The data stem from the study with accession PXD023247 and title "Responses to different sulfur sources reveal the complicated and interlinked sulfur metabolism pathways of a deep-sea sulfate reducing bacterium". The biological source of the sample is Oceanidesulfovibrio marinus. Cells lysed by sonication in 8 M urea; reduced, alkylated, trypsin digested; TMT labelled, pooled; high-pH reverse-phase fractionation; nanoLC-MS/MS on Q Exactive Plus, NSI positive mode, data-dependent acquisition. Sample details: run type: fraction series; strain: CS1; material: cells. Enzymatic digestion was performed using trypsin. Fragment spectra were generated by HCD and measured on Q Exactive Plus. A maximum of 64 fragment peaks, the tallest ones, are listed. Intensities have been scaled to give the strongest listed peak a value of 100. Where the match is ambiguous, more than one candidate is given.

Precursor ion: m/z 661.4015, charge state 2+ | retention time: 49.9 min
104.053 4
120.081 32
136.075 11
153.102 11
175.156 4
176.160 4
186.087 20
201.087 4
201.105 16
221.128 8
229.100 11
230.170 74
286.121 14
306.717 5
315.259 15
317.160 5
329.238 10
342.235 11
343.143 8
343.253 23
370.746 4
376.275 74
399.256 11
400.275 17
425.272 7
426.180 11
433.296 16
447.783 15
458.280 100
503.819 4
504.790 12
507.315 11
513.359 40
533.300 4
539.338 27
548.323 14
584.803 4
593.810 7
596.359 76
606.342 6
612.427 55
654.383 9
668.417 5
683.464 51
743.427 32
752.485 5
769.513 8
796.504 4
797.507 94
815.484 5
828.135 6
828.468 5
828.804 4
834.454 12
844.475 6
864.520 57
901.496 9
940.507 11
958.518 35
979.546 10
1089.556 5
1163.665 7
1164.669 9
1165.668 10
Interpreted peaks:
mz,ion
458.28,b2
230.17,tag ion
376.28,y1
864.52,y5
120.08,F immonium
343.25,b1
315.26,a1
507.32,y2
979.55,y6
654.38,y3
815.48,b5
668.42,b4
104.05,M immonium
Rank 1: (+229.16)-IDPLFMK(+229.16) (very high, 98%)
Formula: C57[13C]8H106N10[15N]2O14S
Precursor mass error: +0.2 ppm
Explained intensity: 35%
Cleavages seen: 5 of 6
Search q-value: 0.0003
Stretches of unproven order: P3-L4
Another precursor seems to contribute: (+229.16)-VALVANPMGGTFGYK(+229.16), 3+, precursor 661.71. Ions: b2 400.28, b3 513.36, y2 539.34, y3 596.36, b4 612.43, b5 683.46, y4 743.43, b6 797.51, y5 844.48, y6 901.50, y7 958.52, y8 1089.56